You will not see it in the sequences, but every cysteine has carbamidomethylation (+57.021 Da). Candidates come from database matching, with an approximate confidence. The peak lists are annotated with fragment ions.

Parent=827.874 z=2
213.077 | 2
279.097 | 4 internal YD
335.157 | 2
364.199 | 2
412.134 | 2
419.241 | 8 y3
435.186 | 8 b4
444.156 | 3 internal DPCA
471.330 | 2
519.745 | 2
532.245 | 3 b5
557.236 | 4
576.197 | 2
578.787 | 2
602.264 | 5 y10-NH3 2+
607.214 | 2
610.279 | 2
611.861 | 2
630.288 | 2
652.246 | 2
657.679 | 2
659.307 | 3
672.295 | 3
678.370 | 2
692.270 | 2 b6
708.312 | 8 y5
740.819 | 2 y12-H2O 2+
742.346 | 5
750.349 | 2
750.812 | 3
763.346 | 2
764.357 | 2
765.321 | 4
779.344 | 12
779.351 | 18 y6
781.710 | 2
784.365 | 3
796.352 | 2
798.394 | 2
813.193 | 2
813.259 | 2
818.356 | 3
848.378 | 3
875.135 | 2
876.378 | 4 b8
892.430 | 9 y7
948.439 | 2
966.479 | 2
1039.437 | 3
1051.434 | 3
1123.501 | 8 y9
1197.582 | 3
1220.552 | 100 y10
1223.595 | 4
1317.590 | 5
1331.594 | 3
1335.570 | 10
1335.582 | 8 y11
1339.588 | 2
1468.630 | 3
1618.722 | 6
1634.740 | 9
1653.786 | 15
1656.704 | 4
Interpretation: GVYDPCAIACEPFR (confidence 99%)
Molecular formula: C72H107N19O22S2
Share of listed intensity explained: 54%
Backbone bonds with an ion: 8 of 13
Protein match: D-mannonate oxidoreductase (uxuB, P39160)
Protein positions: 245-258
Organism: Escherichia coli
Peptide ends: one end was not made by the enzyme
Stretches of unproven order: G1-Y3, C10-E11, P12-R14

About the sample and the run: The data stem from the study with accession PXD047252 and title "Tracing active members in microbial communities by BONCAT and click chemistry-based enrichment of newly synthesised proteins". Species in the dataset: Saccharomyces cerevisiae and Escherichia coli str. K-12 substr. W3110. Sample details: extract: newly synthesised protein eluate (amino acid-blocked streptavidin beads). Digestion: trypsin. MS used: Bruker Daltonics timsTOF series.